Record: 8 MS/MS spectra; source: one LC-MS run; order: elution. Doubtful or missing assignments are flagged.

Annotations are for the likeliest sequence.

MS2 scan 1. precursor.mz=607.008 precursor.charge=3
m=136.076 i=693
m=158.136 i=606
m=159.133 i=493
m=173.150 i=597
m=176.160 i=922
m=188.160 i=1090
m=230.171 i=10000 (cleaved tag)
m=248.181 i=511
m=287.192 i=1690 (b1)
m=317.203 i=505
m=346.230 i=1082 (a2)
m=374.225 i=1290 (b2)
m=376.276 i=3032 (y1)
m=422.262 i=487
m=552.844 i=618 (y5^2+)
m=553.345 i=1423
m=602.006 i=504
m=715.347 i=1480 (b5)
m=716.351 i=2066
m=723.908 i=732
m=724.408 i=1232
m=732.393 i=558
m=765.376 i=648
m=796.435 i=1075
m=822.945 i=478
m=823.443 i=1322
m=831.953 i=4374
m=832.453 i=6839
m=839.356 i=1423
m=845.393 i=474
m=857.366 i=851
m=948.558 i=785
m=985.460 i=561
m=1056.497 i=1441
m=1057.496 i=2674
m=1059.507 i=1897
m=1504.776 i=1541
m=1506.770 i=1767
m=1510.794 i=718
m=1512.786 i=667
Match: (tmt)-GSPEDEQNK(tmt)K(tmt)
Assignment confidence: 90%
Monoisotopic mass: 1818.0092 Da
Bonds covered: 4 of 9
Taxon: Saccharomyces cerevisiae
Neutral mass: 1818.002 Da

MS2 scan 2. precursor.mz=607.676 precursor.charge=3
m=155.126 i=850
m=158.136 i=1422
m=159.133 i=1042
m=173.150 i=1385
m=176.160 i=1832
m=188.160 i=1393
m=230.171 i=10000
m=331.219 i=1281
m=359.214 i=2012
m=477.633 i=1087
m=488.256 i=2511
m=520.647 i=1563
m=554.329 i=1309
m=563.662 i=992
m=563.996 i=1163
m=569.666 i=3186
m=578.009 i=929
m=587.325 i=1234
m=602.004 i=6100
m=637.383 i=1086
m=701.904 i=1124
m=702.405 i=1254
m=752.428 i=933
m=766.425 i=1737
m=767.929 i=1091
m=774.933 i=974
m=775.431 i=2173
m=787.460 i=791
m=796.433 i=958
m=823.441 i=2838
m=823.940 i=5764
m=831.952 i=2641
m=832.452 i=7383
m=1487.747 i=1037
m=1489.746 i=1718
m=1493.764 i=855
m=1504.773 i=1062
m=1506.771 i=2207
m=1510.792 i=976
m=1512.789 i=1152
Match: not identified
Neutral mass: 1820.006 Da

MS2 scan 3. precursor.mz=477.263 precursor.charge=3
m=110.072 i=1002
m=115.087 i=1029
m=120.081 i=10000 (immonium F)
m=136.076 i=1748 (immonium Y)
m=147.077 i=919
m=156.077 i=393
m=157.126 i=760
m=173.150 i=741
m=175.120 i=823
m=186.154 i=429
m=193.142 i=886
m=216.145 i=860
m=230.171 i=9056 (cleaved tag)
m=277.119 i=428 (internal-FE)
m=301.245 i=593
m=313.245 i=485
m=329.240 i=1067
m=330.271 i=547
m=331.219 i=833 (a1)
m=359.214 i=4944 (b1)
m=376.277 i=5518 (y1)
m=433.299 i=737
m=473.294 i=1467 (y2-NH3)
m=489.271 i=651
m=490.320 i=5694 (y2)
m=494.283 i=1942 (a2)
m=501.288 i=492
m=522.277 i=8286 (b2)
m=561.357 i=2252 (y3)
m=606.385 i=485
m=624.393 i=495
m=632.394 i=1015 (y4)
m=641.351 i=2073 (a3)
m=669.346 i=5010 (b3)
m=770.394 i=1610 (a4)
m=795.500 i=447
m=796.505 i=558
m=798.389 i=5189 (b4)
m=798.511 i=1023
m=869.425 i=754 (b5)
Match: (tmt)-EYFEAANK(tmt)
Assignment confidence: 95%
Monoisotopic mass: 1428.7655 Da
Bonds covered: 7 of 7
Taxon: Saccharomyces cerevisiae
Neutral mass: 1428.767 Da

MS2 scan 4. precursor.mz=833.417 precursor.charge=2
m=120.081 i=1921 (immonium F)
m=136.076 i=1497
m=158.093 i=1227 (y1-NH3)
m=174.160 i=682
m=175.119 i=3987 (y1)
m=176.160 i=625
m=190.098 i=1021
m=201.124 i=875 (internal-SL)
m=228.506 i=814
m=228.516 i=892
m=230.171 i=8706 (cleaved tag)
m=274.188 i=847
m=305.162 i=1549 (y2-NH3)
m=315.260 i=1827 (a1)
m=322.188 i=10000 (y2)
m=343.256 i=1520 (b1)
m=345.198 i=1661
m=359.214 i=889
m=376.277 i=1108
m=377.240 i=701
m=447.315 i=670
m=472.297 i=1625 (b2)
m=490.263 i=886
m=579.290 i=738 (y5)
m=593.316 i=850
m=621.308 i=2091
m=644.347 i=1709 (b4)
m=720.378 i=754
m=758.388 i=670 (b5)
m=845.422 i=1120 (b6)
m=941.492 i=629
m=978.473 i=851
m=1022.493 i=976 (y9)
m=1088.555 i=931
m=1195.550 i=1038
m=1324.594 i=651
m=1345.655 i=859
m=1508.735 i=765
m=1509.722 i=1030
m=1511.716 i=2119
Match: (tmt)-IEGDNSLEAADFR
Assignment confidence: 99%
Monoisotopic mass: 1664.8209 Da
Bonds covered: 8 of 12
Neutral mass: 1664.819 Da

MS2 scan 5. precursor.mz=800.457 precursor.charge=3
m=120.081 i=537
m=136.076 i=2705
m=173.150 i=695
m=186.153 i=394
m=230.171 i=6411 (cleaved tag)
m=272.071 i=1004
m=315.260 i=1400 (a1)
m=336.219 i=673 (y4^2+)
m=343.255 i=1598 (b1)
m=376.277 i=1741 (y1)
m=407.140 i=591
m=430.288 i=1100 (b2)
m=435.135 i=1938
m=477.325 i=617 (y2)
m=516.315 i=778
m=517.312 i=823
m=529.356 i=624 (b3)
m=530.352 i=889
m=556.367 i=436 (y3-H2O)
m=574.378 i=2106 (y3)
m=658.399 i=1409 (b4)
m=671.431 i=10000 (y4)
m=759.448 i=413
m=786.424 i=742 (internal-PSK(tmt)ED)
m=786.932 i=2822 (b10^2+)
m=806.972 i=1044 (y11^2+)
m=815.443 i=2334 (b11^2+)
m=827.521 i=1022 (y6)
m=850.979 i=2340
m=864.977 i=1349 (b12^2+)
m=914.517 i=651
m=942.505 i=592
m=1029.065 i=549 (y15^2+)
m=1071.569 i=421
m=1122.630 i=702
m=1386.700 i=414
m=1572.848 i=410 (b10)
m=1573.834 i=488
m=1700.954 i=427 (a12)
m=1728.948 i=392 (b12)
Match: (tmt)-ISVEEPSK(tmt)EDGVPPTK(tmt)
Assignment confidence: 99%
Monoisotopic mass: 2398.3564 Da
Bonds covered: 11 of 15
Taxon: Saccharomyces cerevisiae
Neutral mass: 2398.349 Da

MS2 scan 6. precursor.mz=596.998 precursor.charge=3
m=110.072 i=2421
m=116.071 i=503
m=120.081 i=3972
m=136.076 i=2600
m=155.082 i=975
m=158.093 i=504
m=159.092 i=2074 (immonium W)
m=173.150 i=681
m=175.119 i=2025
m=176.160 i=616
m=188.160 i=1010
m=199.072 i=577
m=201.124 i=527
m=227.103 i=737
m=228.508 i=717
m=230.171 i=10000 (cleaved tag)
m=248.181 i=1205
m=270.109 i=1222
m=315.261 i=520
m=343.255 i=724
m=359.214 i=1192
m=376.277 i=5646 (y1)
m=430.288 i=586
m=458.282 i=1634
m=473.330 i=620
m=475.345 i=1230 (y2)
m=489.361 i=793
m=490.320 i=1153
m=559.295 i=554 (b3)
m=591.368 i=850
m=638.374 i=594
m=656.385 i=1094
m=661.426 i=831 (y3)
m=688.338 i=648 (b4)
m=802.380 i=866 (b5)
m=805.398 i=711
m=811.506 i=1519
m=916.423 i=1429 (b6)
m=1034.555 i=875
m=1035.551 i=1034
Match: (tmt)-VDDENNVIWVK(tmt)
Assignment confidence: 95%
Monoisotopic mass: 1787.9823 Da
Bonds covered: 7 of 10
Taxon: Saccharomyces cerevisiae
Neutral mass: 1787.972 Da

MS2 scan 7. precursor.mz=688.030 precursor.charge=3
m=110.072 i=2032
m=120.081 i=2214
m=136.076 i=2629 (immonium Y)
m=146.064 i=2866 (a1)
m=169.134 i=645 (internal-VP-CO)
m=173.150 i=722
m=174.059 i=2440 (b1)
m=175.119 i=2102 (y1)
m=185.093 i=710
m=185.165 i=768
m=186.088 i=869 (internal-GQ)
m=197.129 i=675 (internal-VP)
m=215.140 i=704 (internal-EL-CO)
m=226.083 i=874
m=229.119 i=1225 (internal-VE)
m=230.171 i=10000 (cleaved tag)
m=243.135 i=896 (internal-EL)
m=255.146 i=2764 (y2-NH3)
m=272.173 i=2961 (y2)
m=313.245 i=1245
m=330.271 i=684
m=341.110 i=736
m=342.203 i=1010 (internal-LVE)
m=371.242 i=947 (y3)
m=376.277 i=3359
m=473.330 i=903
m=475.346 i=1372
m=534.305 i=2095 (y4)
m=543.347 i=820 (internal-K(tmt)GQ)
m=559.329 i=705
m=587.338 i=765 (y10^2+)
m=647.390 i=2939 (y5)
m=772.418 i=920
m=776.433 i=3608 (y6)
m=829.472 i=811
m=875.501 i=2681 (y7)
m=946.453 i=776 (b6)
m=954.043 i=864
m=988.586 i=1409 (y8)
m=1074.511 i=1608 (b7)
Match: (ac)-MENDK(tmt)GQLVELYVPR
Assignment confidence: 99%
Monoisotopic mass: 2061.0768 Da
Bonds covered: 11 of 14
Neutral mass: 2061.068 Da

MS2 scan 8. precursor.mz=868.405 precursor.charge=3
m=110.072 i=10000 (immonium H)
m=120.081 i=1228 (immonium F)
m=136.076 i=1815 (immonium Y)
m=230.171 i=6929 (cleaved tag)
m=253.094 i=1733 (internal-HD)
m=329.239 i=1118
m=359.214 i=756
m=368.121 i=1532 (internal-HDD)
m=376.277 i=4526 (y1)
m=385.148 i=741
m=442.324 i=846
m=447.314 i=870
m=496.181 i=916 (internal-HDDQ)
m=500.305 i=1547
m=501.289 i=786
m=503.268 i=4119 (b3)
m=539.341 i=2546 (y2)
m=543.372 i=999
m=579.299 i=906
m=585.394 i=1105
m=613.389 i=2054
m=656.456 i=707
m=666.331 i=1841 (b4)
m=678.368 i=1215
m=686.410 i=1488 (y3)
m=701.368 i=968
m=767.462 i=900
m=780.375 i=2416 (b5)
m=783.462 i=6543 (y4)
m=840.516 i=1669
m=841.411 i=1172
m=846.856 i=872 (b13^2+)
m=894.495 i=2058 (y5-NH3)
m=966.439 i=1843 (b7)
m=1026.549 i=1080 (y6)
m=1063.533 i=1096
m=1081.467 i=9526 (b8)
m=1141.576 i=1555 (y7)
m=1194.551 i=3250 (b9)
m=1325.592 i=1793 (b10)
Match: (tmt)-GTDYNADDLMHDDQPFYK(tmt)
Assignment confidence: 99%
Monoisotopic mass: 2602.2052 Da
Bonds covered: 14 of 17
Taxon: Saccharomyces cerevisiae
Neutral mass: 2602.193 Da

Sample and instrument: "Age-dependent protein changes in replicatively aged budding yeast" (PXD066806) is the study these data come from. The analysed material came from Saccharomyces cerevisiae. Sample conditions: strain: BY4743 (diploid); material: isolated nuclei. Protease used: trypsin. The experiment used Q Exactive as its mass spectrometer.